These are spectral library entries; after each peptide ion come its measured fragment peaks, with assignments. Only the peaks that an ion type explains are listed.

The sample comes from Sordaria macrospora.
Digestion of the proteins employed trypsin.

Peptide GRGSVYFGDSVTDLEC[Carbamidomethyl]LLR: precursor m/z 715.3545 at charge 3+
159.113 0.04 [SV-28 internal]; 175.119 0.14 [y1]
187.108 0.02 [SV internal]; 199.181 0.03 [LL-28 internal]
201.125 0.03 [VT internal]; 203.066 0.01 [DS internal]
205.098 0.01 [FG internal]; 215.139 0.01 [LE-28 internal]
217.083 0.03 [TD internal]; 227.176 0.03 [LL internal]
242.077 0.04 [GDS-18 internal]; 243.133 0.02 [LE internal]
260.088 0.02 [GDS internal]; 288.203 0.07 [y2]
320.125 0.05 [FGD internal]; 401.288 0.03 [y3]
403.165 0.01 [LEC[Carbamidomethyl] internal]; 429.259 0.02 [a5]
457.252 0.06 [b5]; 483.188 0.01 [YFGD internal]
504.730 0.03 [b10-18^2+]; 513.735 0.05 [b10^2+]
561.319 0.22 [y4]; 592.322 0.06 [a6]
604.792 0.01 [b12-18^2+]; 613.794 0.02 [b12^2+]
620.316 0.26 [b6]; 672.350 0.01 [y5-18]
690.360 0.28 [y5]; 739.393 0.05 [a7]
767.384 0.16 [b7]; 803.444 0.32 [y6]
824.404 0.08 [b8]; 901.438 0.02 [y7-17]
918.472 0.33 [y7]; 939.431 0.27 [b9]
998.464 0.04 [a10]; 1008.454 0.34 [b10-18]
1019.516 1.00 [y8]; 1026.466 0.23 [b10]
1097.535 0.10 [a11]; 1118.592 0.10 [y9]
1125.536 0.10 [b11]; 1205.629 0.06 [y10]
1320.646 0.01 [y11]; 1341.603 0.08 [b13]
1377.664 0.03 [y12]
Probability correct: 99%

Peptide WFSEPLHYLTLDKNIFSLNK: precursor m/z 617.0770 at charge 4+
183.149 0.12 [PL-28 internal]; 189.087 0.24 [SE-28 internal]
200.139 0.16 [NI-28 internal]; 207.112 0.12 [FS-28 internal]
211.144 0.05 [PL internal]; 217.081 0.12 [SE internal]
228.134 0.10 [NI internal]; 235.107 0.10 [FS internal]
243.144 0.04 [y2-18]; 244.130 0.16 [y2-17]
251.150 0.04 [LH internal]; 261.159 0.44 [y2]
273.134 0.05 [HY-28 internal]; 301.128 0.14 [HY internal]
306.159 0.57 [a2]; 334.154 0.12 [b2]
357.212 0.04 [y3-17]; 374.238 0.13 [y3]
414.213 0.07 [LHY internal]; 461.271 0.36 [y4]
482.286 0.05 [y8^2+]; 511.266 0.07 [PLHY internal]
590.336 0.04 [y5-18]; 596.348 0.04 [y10^2+]
608.339 1.00 [y5]; 624.349 0.05 [PLHYL internal]
703.406 0.09 [y12^2+]; 721.425 0.44 [y6]
725.392 0.06 [PLHYLT internal]; 818.436 0.12 [y7-17]
835.463 0.59 [y7]; 963.548 0.11 [y8]
1078.576 0.15 [y9]; 1292.702 0.20 [y11]
1405.790 0.06 [y12]; 1568.853 0.28 [y13]
1705.913 0.18 [y14]; 1916.058 0.75 [y16]
Probability correct: 99%

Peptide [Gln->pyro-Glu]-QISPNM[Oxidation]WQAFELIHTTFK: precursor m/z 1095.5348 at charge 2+
184.109 0.04 [PN-28 internal]; 212.102 0.40 [PN internal]
215.140 0.04 [EL-28 internal]; 243.133 0.06 [EL internal]
294.181 0.15 [y2]; 299.137 0.05 [SPN internal]
359.138 0.39 [PNM[Oxidation] internal]; 395.227 0.25 [y3]
496.278 0.47 [y4]; 505.241 0.06 [b5-18]
523.249 0.22 [b5]; 545.216 0.16 [PNM[Oxidation]W internal]
606.287 0.25 [b6-64]; 615.320 0.17 [y5-18]
633.338 1.00 [y5]; 670.286 0.87 [b6]
673.273 0.13 [PNM[Oxidation]WQ internal]; 746.424 0.32 [y6]
828.371 0.05 [a7]; 856.358 0.06 [b7]
859.500 0.35 [y7]; 907.968 0.10 [y15-64^2+]
920.424 0.08 [b8-64]; 931.445 0.06 [y15-17^2+]
939.958 0.20 [y15^2+]; 970.527 0.07 [y8-18]
988.553 0.36 [y8]; 991.456 0.19 [b9-64]
1055.463 0.34 [b9]; 1063.539 0.09 [precursor-64^2+]
1117.592 0.07 [y9-18]; 1135.620 0.66 [y9]
1188.635 0.16 [y10-18]; 1206.650 0.95 [y10]
1317.670 0.31 [y11-17]; 1334.711 0.65 [y11]
1520.782 0.67 [y12]; 1603.818 0.09 [y13-64]
1667.812 0.07 [y13]
Probability correct: 99%